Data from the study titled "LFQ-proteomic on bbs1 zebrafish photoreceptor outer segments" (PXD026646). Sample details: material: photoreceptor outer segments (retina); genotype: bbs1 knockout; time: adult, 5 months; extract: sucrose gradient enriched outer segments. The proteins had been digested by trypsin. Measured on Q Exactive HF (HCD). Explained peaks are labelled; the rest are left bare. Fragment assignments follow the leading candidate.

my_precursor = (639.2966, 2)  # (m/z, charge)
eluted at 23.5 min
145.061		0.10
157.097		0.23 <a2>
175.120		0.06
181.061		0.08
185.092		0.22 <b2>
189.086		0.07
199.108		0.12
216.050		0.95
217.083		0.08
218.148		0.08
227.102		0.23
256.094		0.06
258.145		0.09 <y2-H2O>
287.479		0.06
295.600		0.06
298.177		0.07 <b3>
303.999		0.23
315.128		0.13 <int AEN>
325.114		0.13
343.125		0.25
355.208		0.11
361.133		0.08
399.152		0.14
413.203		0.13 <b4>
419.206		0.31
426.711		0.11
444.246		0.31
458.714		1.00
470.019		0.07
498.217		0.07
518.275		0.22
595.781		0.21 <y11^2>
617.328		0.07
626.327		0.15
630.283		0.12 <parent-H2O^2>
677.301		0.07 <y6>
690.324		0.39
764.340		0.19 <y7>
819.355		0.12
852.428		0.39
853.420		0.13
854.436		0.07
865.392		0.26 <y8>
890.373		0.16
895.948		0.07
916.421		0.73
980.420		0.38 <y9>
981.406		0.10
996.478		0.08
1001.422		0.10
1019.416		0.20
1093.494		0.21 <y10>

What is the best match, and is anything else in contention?
1. SPLDTSAENSEK, 99%
Another precursor seems to contribute: ESGSPEGDVPM(ox)R (2+, m/z 638.78): y1 175.120, b2 217.083, b4 361.133, y3 419.206, y4 518.275, y6 690.324, y8 916.421